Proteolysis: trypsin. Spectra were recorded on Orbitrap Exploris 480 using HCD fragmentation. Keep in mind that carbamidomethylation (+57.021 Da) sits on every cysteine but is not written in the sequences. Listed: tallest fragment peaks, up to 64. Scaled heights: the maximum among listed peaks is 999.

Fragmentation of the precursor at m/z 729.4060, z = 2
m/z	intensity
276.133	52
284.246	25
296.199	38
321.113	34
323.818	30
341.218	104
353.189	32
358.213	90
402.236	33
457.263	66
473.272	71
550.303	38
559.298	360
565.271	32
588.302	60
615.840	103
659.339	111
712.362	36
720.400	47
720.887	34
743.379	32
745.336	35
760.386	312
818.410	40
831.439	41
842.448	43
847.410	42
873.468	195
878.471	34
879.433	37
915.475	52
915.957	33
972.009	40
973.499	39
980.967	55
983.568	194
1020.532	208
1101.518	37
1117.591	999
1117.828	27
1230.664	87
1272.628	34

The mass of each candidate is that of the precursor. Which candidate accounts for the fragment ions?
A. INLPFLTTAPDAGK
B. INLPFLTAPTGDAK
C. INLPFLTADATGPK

The answer is C, INLPFLTADATGPK. Matched fragment ions of the b and y series: 9 for A, 10 for B and 12 for C.

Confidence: very high
Fragment ions:
m/z 341.218: b3
m/z 358.213: internal-LPF
m/z 402.236: y4
m/z 473.272: y5
m/z 559.298: y11²⁺
m/z 588.302: y6
m/z 615.840: y12²⁺
m/z 659.339: y7
m/z 720.400: parent-H2O²⁺
m/z 720.887: parent-NH3²⁺
m/z 760.386: y8
m/z 873.468: y9
m/z 1020.532: y10
m/z 1117.591: y11
m/z 1230.664: y12